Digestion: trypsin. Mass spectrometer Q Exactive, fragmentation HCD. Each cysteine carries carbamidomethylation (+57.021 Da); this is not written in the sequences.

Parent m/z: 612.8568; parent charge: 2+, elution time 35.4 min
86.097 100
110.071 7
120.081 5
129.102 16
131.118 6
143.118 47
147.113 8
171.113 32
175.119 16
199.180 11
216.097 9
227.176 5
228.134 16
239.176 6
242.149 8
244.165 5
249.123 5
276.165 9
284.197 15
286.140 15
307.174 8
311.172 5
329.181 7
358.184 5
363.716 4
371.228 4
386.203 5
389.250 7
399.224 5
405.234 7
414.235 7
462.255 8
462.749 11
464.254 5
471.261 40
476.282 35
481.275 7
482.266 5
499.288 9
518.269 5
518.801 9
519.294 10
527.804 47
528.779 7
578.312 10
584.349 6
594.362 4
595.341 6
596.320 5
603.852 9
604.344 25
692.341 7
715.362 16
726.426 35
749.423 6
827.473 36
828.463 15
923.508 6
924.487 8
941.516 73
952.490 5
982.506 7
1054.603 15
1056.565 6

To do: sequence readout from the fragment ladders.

The precursor is at m/z 612.8568, its charge is 2+, and its neutral mass is 1223.699 Da.

Reading the y ions from the C-terminus, with water plus a proton (19.018) as the start:
y1 175.119: +156.101 = R
y2 276.165: +101.046 = T
y3 389.250: +113.085 = L/I
y4 476.282: +87.032 = S
y6 726.426: +250.144 = possibly H + L/I
y7 827.473: +101.047 = T
y8 941.516: +114.043 = N
y9 1054.603: +113.087 = L/I
MH+ - last y ion: 170.10 = possibly A + V, or G + L/I

b fragments, read from the N-terminus, starting with one proton (1.007):
b2 171.113: +170.106 = possibly A + V, or G + L/I
b3 284.197: +113.084 = L/I
b5 499.288: +215.091 = possibly N + T, or Q + S
b7 749.423: +250.135 = possibly H + L/I

So far the sequence reads [170.106]LNT[250.135]SLTR, with masses in place of the unread parts. I and L are not distinguished.

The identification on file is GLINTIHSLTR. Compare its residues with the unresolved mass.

- GL: calculated 170.106, observed 170.106
- IH: calculated 250.143, observed 250.135
Calculated mass 1223.699 Da; observed 1223.699 Da.

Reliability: 99%
Assigned peaks:
| m/z | ion |
|---|---|
| 86.097 | immonium L/I |
| 110.071 | immonium H |
| 143.118 | a_2 |
| 171.113 | b_2 |
| 175.119 | y_1 |
| 199.180 | int. LI-CO |
| 216.097 | int. NT |
| 227.176 | int. LI |
| 228.134 | int. IN |
| 276.165 | y_2 |
| 284.197 | b_3 |
| 307.174 | y_5 2+ |
| 311.172 | int. INT-H2O |
| 329.181 | int. INT |
| 363.716 | y_6 2+ |
| 389.250 | y_3 |
| 405.234 | y_7-H2O 2+ |
| 462.255 | y_8-H2O 2+ |
| 462.749 | y_8-NH3 2+ |
| 471.261 | y_8 2+ |
| 476.282 | y_4 |
| 481.275 | b_5-H2O |
| 499.288 | b_5 |
| 518.801 | y_9-H2O 2+ |
| 519.294 | y_9-NH3 2+ |
| 527.804 | y_9 2+ |
| 584.349 | y_10 2+ |
| 594.362 | b_6-H2O |
| 595.341 | b_6-NH3 |
| 596.320 | y_5-NH3 |
| 603.852 | precursor-H2O 2+ |
| 604.344 | precursor-NH3 2+ |
| 726.426 | y_6 |
| 749.423 | b_7 |
| 827.473 | y_7 |
| 923.508 | y_8-H2O |
| 924.487 | y_8-NH3 |
| 941.516 | y_8 |
| 1054.603 | y_9 |
Probably co-isolated: AVDLLHNAAFR, charge 2, m/z 613.84; its peaks: b_3 286.140, b_4 399.224, y_6 715.362, y_9 1056.565